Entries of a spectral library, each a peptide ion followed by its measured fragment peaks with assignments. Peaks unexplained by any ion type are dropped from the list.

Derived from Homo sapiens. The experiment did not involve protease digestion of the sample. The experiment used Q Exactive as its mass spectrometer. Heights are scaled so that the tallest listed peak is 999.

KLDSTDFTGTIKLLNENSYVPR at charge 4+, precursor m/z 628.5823
(120.078, 690) imm F
(136.076, 315) imm Y
(175.119, 159) y1
(242.184, 80) b2
(255.143, 103) y2-NH3
(272.172, 517) y2
(371.239, 495) y3
(445.718, 142) b8-H2O^2
(534.302, 999) y4
(621.336, 994) y5
(654.340, 151) b12^2
(660.321, 988) b6
(735.372, 345) y6
(767.438, 155) b14^2
(802.438, 120) y14^2
(807.389, 695) b7
(844.452, 116) y15-NH3^2
(847.395, 127) y7-NH3
(908.436, 158) b8
(961.434, 140) y8-NH3
(978.470, 109) y8
(1074.514, 194) y9-NH3
(1179.600, 141) b11
(1187.622, 137) y10-NH3
(1332.730, 256) y11
(1585.852, 389) y14-H2O
(1586.855, 678) y14-NH3
Match confidence: very strong, 99%